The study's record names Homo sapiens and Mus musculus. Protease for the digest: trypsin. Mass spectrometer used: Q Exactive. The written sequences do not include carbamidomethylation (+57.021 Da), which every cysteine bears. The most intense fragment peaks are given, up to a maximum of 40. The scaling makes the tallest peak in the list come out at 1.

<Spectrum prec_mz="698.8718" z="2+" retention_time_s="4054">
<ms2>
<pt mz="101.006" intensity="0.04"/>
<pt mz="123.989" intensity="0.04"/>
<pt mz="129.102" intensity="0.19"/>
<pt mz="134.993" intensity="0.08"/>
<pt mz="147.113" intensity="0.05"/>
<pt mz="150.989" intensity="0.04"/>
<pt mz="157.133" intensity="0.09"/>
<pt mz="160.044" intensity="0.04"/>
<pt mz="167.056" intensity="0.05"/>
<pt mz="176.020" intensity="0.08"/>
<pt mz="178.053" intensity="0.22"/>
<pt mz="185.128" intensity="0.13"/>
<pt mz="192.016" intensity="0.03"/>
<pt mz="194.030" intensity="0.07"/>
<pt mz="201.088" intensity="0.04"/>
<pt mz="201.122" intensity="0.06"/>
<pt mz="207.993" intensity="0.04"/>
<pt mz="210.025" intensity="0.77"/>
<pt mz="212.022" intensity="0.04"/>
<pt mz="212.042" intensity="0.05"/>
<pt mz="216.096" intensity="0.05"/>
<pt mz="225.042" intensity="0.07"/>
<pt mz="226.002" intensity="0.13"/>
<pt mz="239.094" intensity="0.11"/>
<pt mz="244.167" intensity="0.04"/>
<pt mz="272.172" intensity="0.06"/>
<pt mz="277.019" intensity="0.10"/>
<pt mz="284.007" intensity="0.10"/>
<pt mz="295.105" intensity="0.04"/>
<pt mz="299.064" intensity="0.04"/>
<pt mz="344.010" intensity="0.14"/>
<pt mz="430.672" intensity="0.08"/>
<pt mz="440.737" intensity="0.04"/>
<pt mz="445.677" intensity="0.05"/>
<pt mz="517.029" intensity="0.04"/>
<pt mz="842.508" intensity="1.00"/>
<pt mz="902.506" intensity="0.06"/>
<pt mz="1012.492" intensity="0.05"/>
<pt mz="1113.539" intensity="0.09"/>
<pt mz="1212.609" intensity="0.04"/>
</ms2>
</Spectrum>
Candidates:
* AIVTTDDFASKTK (prob. 90%)
Modifications: none | Elemental formula: C61H101N15O22 | Error: +3.2 ppm | Bond coverage: 4 of 12 | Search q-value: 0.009 | Neutral mass: 1395.729 Da | Order taken from the database: A1-I2, T5-T12
Ions assigned: 129.102 is y1-H2O, 147.113 is y1, 157.133 is a2, 185.128 is b2, 1012.492 is y9, 1113.539 is y10, 1212.609 is y11